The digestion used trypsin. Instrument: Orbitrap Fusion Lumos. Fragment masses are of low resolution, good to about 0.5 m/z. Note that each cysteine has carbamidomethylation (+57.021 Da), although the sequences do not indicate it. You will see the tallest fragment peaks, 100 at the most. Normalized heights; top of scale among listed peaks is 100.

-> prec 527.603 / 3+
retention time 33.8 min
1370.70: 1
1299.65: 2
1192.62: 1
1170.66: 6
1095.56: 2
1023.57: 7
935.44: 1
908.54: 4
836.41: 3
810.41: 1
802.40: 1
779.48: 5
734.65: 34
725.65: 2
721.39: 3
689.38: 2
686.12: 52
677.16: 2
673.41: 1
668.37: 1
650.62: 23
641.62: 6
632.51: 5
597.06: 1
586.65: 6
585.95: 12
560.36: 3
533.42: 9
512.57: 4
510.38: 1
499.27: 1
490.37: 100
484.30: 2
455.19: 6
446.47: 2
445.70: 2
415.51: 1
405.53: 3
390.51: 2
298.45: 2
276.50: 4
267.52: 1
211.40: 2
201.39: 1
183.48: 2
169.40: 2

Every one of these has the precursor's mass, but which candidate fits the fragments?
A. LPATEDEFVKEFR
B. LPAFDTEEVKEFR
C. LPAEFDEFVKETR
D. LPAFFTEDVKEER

Answer: C
Matched b and y ions by option: 7 for A, 6 for B, 21 for C and 7 for D.

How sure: near certain, 99%
Explained peaks: 533.42 y4, 632.51 y5 +V, 779.48 y6 +F, 390.51 y6^2, 908.54 y7 +E, 1023.57 y8 +D, 512.57 y8^2, 1170.66 y9 +F, 585.95 y9^2, 1299.65 y10 +E, 650.62 y10^2, 1370.70 y11 +A, 686.12 y11^2, 734.65 y12^2 +P, 490.37 y12^3, 673.41 b6, 802.40 b7 +E, 641.62 y10-H2O^2